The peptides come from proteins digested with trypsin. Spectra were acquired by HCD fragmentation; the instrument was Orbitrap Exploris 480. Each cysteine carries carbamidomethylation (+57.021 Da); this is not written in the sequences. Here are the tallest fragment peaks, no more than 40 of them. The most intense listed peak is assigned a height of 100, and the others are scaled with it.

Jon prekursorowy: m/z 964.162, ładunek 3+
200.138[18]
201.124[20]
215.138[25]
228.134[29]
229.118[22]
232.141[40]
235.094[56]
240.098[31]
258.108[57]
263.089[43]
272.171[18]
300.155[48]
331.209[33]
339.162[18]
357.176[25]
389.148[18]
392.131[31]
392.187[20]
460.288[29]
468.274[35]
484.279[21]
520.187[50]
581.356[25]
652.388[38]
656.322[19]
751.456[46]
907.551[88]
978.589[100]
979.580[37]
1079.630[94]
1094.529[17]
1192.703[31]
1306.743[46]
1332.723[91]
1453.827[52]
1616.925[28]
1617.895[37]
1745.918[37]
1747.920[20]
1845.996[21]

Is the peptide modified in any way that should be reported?
No, none to report.

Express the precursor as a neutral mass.
By the relation M = (m/z − 1.00728) × 3, M is 2889.464 Da.

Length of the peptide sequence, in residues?
Length: 26 residues.

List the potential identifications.
MMEQVGLEQVEYFNLTAGVVALHVGR
Confidence: high

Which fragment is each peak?
* 232.141 = y2+ +GR
* 331.209 = y3+ +V
* 468.274 = y4+ +H
* 581.356 = y5+ +L
* 652.388 = y6+ +A
* 751.456 = y7+ +V
* 907.551 = y9+ +GV
* 978.589 = y10+ +A
* 1079.630 = y11+ +T
* 1192.703 = y12+ +L
* 1306.743 = y13+ +N
* 1453.827 = y14+ +F
* 1745.918 = y16+ +EY
* 263.089 = b2+ +MM
* 392.131 = b3+ +E
* 520.187 = b4+ +Q
* 235.094 = a2+
* 200.138 = QV-CO internal
* 201.124 = VE-CO internal
* 215.138 = LT internal
* 228.134 = QV internal
* 229.118 = VE internal
* 240.098 = EQ-H2O internal
* 258.108 = EQ internal
* 300.155 = GLE internal
* 357.176 = EQV internal
* 389.148 = MEQ internal

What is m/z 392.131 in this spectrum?
The m/z 392.131 peak is b3+, meaning the first 3 residues (MME), charge 1+.

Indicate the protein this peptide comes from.
Ubiquinone/menaquinone biosynthesis C-methyltransferase UbiE (ubiE, Q1LRG9), residues 216 to 241.